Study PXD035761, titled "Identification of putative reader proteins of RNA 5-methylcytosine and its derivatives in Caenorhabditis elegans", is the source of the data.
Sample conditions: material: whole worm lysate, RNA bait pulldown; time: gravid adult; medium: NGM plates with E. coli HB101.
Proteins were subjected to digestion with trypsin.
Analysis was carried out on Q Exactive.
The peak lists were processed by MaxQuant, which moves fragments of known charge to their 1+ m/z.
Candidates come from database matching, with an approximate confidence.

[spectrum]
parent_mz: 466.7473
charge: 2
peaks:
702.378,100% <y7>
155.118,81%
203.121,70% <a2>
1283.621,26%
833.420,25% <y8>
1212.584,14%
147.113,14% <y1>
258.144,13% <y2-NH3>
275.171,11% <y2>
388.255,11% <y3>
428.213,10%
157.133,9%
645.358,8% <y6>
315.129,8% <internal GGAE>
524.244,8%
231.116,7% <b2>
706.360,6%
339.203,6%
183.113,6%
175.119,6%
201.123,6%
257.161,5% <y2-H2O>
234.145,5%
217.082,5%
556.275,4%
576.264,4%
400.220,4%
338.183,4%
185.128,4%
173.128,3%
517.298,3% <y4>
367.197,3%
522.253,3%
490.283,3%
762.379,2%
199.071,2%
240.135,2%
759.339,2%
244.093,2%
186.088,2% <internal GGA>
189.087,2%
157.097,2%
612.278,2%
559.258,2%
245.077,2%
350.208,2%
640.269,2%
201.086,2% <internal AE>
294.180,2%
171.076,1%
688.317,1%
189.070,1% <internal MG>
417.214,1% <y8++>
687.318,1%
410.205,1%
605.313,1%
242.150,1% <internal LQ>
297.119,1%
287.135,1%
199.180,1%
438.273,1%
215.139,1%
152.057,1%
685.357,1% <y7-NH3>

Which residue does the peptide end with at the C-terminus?
Lysine (K)

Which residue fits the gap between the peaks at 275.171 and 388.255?
The difference is 113.084, which corresponds to leucine or isoleucine (L/I), residue mass 113.084.

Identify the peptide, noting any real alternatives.
VMGGAELQK [high]